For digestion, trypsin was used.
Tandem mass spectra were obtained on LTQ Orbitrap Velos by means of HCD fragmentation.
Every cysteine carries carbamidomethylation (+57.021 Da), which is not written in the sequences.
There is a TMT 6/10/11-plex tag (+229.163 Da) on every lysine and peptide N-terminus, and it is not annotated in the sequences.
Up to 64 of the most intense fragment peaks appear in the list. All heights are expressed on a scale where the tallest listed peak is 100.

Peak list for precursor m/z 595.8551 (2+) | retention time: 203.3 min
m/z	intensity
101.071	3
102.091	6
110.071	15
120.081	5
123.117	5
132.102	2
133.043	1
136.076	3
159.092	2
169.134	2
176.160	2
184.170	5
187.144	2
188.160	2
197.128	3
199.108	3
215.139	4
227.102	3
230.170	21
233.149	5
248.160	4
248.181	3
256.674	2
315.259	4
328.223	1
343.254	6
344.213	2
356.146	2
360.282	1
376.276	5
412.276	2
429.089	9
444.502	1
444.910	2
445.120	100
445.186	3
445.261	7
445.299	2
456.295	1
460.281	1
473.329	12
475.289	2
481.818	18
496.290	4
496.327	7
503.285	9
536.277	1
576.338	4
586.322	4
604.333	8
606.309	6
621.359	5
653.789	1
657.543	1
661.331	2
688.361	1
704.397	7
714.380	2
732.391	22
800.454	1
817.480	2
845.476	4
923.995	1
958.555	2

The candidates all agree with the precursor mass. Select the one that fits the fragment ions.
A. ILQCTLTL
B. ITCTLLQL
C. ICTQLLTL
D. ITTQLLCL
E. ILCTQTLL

The answer is ICTQLLTL, option C. Compare the matched b and y ions: 5 for A, 3 for B, 8 for C, 2 for D and 3 for E.

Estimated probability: 0.99
Fragment ions: {"101.071": "imm(Q)", "132.102": "y1+", "133.043": "imm(C(cam))", "215.139": "y2-H2O+", "230.170": "cleaved tag", "233.149": "y2+", "315.259": "a1+", "328.223": "y3-H2O+", "343.254": "b1+", "475.289": "a2+", "503.285": "b2+", "576.338": "a3+", "586.322": "b3-H2O+", "604.333": "b3+", "704.397": "a4+", "714.380": "b4-H2O+", "732.391": "b4+", "817.480": "a5+", "845.476": "b5+", "958.555": "b6+"}